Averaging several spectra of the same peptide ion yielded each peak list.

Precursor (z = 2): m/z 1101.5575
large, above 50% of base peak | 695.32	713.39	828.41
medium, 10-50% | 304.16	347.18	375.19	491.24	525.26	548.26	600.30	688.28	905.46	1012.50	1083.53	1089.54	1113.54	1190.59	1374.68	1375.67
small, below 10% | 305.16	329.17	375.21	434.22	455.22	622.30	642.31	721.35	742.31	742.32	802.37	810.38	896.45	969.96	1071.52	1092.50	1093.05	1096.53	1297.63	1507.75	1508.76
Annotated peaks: 347.18 [y4]; 434.22 [y5 +S]; 491.24 [y6 +G]; 548.26 [y7 +G]; 695.32 [y8 +F]; 905.46 [y10 +PI]; 1089.54 [y12 +PS]; 1190.59 [y13 +T]; 1374.68 [y15 +PS]; 304.16 [b3 +GFV]; 375.19 [b4 +A]; 600.30 [b6 +PQ]; 713.39 [b7 +L]; 828.41 [b8 +D]; 1012.50 [b10 +PS]; 1113.54 [b11 +T]; 1297.63 [b13 +PS]; 1507.75 [b15 +PI]; 329.17 [y4-H2O]; 1071.52 [y12-H2O]; 1375.67 [y15 isotope]; 1508.76 [b15 isotope]
Ranking:
1. GFVAPQLDPSTPSPIFGGSTGGL | very high
Mods: none | Theoretical neutral mass: 2201.1004 Da | Order not shown by the fragments: G1-V3, P5-Q6, P9-S10, P12-S13, P14-I15, T20-L23

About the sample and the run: The sample analysed here came from Zea mays. Method used for fragmentation: CID.